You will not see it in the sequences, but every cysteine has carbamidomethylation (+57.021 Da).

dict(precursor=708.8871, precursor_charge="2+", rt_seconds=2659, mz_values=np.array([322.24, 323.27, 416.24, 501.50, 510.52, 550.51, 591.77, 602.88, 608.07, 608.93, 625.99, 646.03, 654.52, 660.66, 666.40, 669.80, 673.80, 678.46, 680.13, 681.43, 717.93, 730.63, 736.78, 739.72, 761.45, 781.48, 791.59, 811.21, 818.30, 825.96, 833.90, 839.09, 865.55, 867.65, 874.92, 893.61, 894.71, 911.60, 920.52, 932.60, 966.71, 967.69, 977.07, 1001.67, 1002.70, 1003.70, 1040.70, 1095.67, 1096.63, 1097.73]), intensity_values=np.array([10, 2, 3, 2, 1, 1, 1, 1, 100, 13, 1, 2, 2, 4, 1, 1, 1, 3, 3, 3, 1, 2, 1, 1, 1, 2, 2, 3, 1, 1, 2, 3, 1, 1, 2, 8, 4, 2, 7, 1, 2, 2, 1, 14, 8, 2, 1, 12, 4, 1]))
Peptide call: SDGRPIIQVEFR
How sure: 0.99
PTMs: none
Mass error: +5.3 ppm
Share of listed intensity explained: 62%
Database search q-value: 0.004
Measured neutral mass: 1415.760 Da
Explained peaks: 322.24: y2, 416.24: b4, 608.07: y10^2, 678.46: y5, 1001.67: y8, 1002.70: y8 M+1, 1095.67: b10, 1096.63: b10 M+1

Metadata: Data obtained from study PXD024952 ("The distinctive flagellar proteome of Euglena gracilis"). Organism of origin: Euglena gracilis. Proteomic study of the flagella and pellicle of the photosynthetic protist Euglena gracilis. Isolated flagellar and pellicle fractions were each compared with whole cell lysate, three replicates each, to find proteins enriched in each fraction. Sample conditions: strain: Z1; medium: Hutner's medium; material: flagellar fraction. The protease used was trypsin. Instrument = LTQ Orbitrap Velos; fragmentation = CID. Fragments were measured at unit resolution, so match them within 0.5 m/z.